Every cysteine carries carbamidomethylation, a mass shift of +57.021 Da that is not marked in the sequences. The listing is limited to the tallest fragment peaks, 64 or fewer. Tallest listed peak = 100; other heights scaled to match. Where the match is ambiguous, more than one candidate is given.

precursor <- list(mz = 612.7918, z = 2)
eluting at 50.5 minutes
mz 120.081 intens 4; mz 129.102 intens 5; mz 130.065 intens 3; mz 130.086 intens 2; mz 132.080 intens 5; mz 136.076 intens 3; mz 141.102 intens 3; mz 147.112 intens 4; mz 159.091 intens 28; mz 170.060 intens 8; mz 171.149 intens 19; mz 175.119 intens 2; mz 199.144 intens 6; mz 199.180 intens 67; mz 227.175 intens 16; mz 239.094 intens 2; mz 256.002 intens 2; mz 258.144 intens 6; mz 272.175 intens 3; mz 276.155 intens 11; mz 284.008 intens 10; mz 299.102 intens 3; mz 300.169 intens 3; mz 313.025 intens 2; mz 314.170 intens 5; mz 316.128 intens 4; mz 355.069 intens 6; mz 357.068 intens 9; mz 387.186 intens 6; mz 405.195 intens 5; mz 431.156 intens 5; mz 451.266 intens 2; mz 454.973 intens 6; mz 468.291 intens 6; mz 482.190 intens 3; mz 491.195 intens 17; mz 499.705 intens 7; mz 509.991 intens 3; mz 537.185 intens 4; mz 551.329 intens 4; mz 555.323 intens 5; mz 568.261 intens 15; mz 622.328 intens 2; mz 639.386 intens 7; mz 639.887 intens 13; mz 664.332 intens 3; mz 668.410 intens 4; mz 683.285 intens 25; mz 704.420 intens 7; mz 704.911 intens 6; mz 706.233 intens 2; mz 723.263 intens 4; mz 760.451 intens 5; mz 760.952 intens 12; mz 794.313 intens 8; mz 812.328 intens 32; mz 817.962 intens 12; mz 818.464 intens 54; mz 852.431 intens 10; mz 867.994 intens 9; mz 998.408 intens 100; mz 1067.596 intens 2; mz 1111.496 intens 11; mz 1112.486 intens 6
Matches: {"LLWEDYEEK": "99%"}
Molecular formula: C57H81N11O19
Calculated monoisotopic mass: 1223.5710 Da
Mass error: -1.6 ppm
Protein: Bridging integrator 2 (BIN2, Q9UBW5)
Location: 108-116
Organism: Homo sapiens
Explained peaks:
mz 120.081 intens 4 (?); mz 129.102 intens 5 (y(1)-H2O); mz 130.065 intens 3 (?); mz 130.086 intens 2 (y(1)-NH3); mz 132.080 intens 5 (?); mz 136.076 intens 3 (imm(Y)); mz 141.102 intens 3 (?); mz 147.112 intens 4 (y(1)); mz 159.091 intens 28 (imm(W)); mz 170.060 intens 8 (?); mz 171.149 intens 19 (?); mz 175.119 intens 2 (?); mz 199.144 intens 6 (?); mz 199.180 intens 67 (a(2)); mz 227.175 intens 16 (b(2)); mz 239.094 intens 2 (?); mz 256.002 intens 2 (?); mz 258.144 intens 6 (y(2)-H2O); mz 272.175 intens 3 (LW-CO internal); mz 276.155 intens 11 (y(2)); mz 284.008 intens 10 (?); mz 299.102 intens 3 (?); mz 300.169 intens 3 (LW internal); mz 313.025 intens 2 (?); mz 314.170 intens 5 (?); mz 316.128 intens 4 (WE internal); mz 355.069 intens 6 (?); mz 357.068 intens 9 (?); mz 387.186 intens 6 (y(3)-H2O); mz 405.195 intens 5 (y(3)); mz 431.156 intens 5 (WED internal); mz 451.266 intens 2 (?); mz 454.973 intens 6 (?); mz 468.291 intens 6 (?); mz 482.190 intens 3 (?); mz 491.195 intens 17 (y(7)-NH3^2); mz 499.705 intens 7 (y(7)^2); mz 509.991 intens 3 (?); mz 537.185 intens 4 (EDYE internal); mz 551.329 intens 4 (?); mz 555.323 intens 5 (?); mz 568.261 intens 15 (y(4)); mz 622.328 intens 2 (?); mz 639.386 intens 7 (?); mz 639.887 intens 13 (?); mz 664.332 intens 3 (?); mz 668.410 intens 4 (?); mz 683.285 intens 25 (y(5)); mz 704.420 intens 7 (?); mz 704.911 intens 6 (?); mz 706.233 intens 2 (?); mz 723.263 intens 4 (?); mz 760.451 intens 5 (?); mz 760.952 intens 12 (?); mz 794.313 intens 8 (y(6)-H2O); mz 812.328 intens 32 (y(6)); mz 817.962 intens 12 (?); mz 818.464 intens 54 (?); mz 852.431 intens 10 (?); mz 867.994 intens 9 (?); mz 998.408 intens 100 (y(7)); mz 1067.596 intens 2 (?); mz 1111.496 intens 11 (y(8)); mz 1112.486 intens 6 (?)

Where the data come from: Sample: Homo sapiens. Fragmentation was done with HCD.